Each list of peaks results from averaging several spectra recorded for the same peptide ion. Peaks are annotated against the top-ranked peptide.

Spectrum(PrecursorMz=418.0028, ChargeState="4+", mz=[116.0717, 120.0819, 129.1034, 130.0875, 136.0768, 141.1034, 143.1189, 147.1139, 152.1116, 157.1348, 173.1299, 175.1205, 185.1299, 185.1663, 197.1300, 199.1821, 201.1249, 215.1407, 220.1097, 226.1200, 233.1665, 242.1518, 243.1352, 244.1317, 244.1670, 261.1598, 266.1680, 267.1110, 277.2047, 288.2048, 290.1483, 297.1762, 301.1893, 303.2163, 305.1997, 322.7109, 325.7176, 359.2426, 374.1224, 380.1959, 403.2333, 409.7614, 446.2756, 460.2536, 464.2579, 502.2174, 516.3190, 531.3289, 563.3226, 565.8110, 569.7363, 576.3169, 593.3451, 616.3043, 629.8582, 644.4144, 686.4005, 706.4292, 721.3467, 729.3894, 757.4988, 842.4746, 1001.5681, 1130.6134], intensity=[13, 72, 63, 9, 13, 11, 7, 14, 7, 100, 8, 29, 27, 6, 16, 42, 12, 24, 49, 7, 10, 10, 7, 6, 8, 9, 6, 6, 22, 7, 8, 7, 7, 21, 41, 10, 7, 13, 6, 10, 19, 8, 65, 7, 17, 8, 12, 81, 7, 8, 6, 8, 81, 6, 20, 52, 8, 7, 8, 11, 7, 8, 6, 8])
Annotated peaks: 147.11: y1; 303.22: y2; 152.11: y2 2+; 531.33: y4; 266.17: y4 2+; 644.41: y5; 322.71: y5 2+; 757.50: y6; 1001.57: y8; 1130.61: y9; 565.81: y9 2+; 629.86: y10 2+; 686.40: y11 2+; 185.13: b2; 129.10: y1-H2O; 130.09: y1-NH3; 325.72: b6-H2O 2+; 157.13: a2; 374.12: internal EDE; 502.22: internal KEDE
Ranked matches:
* ALLLKEDEIIIDRK	firm, 99%
Modified residues: none | Monoisotopic mass: 1667.9822 Da | Intensity explained: 38% | Residues the ladder does not order: A1-L2, D7-E8, I11-D12

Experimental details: Material from Escherichia coli was analysed. Tandem mass spectra were obtained by HCD.